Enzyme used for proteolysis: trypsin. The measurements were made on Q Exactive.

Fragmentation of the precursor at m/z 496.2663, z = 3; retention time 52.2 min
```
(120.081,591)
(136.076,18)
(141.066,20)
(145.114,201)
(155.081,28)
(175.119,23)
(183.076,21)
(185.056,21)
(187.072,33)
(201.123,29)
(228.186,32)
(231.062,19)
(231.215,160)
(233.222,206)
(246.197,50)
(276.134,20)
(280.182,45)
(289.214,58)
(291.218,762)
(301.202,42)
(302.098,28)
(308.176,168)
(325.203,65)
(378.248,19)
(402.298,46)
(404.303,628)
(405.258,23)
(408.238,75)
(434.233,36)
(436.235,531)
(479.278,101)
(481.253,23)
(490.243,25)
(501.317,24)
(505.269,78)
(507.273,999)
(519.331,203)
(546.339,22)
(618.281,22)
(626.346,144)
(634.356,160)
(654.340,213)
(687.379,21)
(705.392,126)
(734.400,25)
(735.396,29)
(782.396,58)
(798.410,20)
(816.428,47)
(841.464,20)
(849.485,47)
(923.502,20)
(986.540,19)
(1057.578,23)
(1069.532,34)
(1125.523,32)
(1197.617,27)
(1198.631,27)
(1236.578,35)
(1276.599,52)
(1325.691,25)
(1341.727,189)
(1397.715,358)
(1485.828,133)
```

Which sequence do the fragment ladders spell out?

Precursor m/z 496.2663, charge 3+, neutral mass 1485.777 Da.

y series read C-terminus first; origin at water plus a proton (19.018):
y1 291.218: +272.200 = K(+144.10)
y2 404.303: +113.085 = L/I
y3 519.331: +115.028 = D
y4 634.356: +115.025 = D
y5 705.392: +71.036 = A
What is left from the last y ion to MH+: 781.39 = a stretch that the mass alone does not identify

b series, read from the N-terminus, starting from a proton (1.007):
b1 308.176: +307.169 = Y with the terminal +144.10
b2 436.235: +128.059 = Q
b3 507.273: +71.038 = A
b4 654.340: +147.067 = F
b5 782.396: +128.056 = Q

Matched peptide: [iTRAQ4plex]-YQAFQADDIK[iTRAQ4plex]. Calculated mass: 1485.771 Da. Telling L from I takes more than these masses.

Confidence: very strong
Labelled peaks:
Imm-F 120.081
Imm-Y 136.076
AD internal 187.072
DD internal 231.062
FQ internal 276.134
a1 280.182
y1 291.218
ADD internal 302.098
b1 308.176
y2 404.303
a2 408.238
b2 436.235
a3 479.278
b3-NH3 490.243
y3-H2O 501.317
b3 507.273
y3 519.331
a4 626.346
y4 634.356
b4 654.340
y5-H2O 687.379
y5 705.392
b5 782.396
y6-NH3 816.428